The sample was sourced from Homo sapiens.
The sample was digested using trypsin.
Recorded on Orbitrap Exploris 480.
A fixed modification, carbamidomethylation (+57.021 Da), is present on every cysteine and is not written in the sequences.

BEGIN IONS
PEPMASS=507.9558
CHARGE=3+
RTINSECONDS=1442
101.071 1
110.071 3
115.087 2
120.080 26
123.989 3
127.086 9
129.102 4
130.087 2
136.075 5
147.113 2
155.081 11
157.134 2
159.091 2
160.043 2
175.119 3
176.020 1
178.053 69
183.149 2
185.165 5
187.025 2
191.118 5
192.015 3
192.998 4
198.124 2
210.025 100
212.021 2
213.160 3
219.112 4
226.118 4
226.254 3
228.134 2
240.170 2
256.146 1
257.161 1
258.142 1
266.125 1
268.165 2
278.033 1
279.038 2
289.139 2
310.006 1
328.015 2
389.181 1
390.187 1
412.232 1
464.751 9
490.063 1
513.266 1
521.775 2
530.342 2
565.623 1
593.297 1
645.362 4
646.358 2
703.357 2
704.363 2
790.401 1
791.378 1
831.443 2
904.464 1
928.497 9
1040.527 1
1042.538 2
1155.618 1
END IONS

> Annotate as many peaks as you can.
175.119 y1 +R, 530.342 y4 +QVK, 645.362 y5 +D, 831.443 y6 +W, 928.497 y7 +P, 464.751 y7++, 1042.538 y8 +N, 521.775 y8++, 1155.618 y9 +L, 155.081 b2 +GP, 268.165 b3 +I, 257.161 y4-NH3++, 127.086 a2, 240.170 a3, 101.071 imm. Q, 159.091 imm. W

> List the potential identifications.
GPIVLNPWDQVKR - almost certain

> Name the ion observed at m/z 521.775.
That's y8++ at m/z 521.775, in other words the last 8 residues (NPWDQVKR), charge 2+.